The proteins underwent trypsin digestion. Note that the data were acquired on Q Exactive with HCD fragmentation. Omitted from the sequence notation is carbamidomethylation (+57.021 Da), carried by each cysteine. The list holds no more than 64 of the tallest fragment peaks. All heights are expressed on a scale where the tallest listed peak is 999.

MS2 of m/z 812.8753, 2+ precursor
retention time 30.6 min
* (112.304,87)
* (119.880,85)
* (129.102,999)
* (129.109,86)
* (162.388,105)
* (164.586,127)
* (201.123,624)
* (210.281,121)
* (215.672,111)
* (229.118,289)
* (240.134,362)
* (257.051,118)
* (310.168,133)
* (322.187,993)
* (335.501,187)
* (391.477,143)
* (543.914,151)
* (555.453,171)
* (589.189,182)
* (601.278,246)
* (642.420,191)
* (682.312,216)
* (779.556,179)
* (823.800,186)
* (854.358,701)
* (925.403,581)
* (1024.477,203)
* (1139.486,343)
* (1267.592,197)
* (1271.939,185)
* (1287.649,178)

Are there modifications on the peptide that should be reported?
The answer is no.

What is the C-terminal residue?
That is arginine (R).

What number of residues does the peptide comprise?
15 residues.

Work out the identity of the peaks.
322.187 is y2+ +FR; 682.312 is y6+; 854.358 is y8+ +GD; 925.403 is y9+ +A; 1024.477 is y10+ +V; 1139.486 is y11+ +D; 1267.592 is y12+ +K; 229.118 is b2+ +DL; 601.278 is b5+ +EKD; 201.123 is a2+

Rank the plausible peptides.
DLEKDVAGDTSGDFR
How sure: 99%
Alternative assignments: none in contention

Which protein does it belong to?
Annexin (LOC106561857, A0ABM3CDB3), residues 187 to 201; number of other genes with the same peptide: 1.

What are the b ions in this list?
b2 and b5.

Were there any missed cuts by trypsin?
Missed after K4; count 1.

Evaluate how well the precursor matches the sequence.
Expected m/z 812.8761; deviation -1.0 ppm.